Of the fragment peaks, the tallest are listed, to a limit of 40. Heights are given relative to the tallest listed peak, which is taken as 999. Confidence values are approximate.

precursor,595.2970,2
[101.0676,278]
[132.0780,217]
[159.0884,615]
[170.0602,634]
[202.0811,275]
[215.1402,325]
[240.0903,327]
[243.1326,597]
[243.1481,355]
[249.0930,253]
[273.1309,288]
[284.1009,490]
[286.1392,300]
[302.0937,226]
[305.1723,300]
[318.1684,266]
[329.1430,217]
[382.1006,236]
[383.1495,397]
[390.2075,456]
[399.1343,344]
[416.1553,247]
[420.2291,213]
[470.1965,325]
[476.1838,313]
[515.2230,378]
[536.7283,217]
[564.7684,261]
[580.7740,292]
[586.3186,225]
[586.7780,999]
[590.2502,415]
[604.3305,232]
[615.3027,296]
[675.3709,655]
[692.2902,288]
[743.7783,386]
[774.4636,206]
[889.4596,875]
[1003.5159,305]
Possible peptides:
#1 WNDVAGLESAK - 0.99
Modified residues: none
Molecular formula: C52H80N14O18
Bonds covered: 5 of 10
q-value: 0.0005
Neutral mass: 1188.579 Da
Residues the ladder does not order: G6-K11
Peak labels: precursor-17^2 at 586.7780; y9 at 889.4596; y7 at 675.3709; b2-17 at 284.1009; b4 at 515.2230; b3-17 at 399.1343; y10 at 1003.5159; internal-DVA at 286.1392; a2 at 273.1309; b3 at 416.1553; y6 at 604.3305; y6-18 at 586.3186; internal-NDV at 329.1430

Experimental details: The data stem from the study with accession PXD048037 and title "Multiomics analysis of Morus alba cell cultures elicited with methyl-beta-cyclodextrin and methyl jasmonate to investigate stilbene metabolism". Sample organism: Morus alba. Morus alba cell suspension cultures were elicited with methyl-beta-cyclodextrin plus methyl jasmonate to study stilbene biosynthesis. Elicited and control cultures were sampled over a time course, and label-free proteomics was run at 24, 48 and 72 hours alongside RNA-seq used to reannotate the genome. Sample details: material: suspension culture cells; extract: total protein, phenol extraction, tryptic digest; treatment: control (unelicited); time: 72 h. Digestion of the proteins employed trypsin. Instrument: 6550 iFunnel Q-TOF LC/MS (fragmentation by CID).